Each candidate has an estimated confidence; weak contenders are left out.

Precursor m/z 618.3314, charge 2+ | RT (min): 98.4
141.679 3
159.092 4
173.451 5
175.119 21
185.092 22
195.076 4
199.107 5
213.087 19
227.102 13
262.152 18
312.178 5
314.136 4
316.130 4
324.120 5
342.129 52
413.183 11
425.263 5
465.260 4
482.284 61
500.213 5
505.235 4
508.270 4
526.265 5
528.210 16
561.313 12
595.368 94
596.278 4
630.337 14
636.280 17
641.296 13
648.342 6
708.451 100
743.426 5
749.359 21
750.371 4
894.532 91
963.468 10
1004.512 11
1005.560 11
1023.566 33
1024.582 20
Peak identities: {"y1": 175.119, "y2": 312.178, "y3": 425.263, "y4": 482.284, "y5": 595.368, "y6": 708.451, "y7": 894.532, "y8": 1023.566, "b2": 213.087, "b3": 342.129, "b4": 528.210, "b5": 641.296, "y4-NH3": 465.260, "y8-H2O": 1005.560, "b2-H2O": 195.076, "b3-H2O": 324.120, "a2": 185.092, "a3": 314.136, "a4": 500.213, "internal-PE-CO": 199.107, "internal-PE": 227.102, "internal-EW": 316.130, "internal-PEW": 413.183, "internal-PEWL": 526.265, "immonium W": 159.092}
ID: DPEWLLGLHR (confidence 99%)
Modifications: none; Elemental formula: C57H86N16O15; Precursor error: +1.9 ppm; Bond coverage: 8 of 9; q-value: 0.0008; Protein match: Sestrin-2 (SESN2, P58004); Residues: 142-151; Protein's organism: Homo sapiens; Neutral mass: 1234.648 Da

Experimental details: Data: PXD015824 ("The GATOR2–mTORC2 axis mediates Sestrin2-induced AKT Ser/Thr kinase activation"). This one is from Homo sapiens. The sample: strain: HepG2; material: cell lysate; extract: anti-Flag pull-down; time: 24 h after adenovirus. Peptides were produced with trypsin as the protease. For these measurements the instrument was Orbitrap Fusion and fragmentation was done by HCD.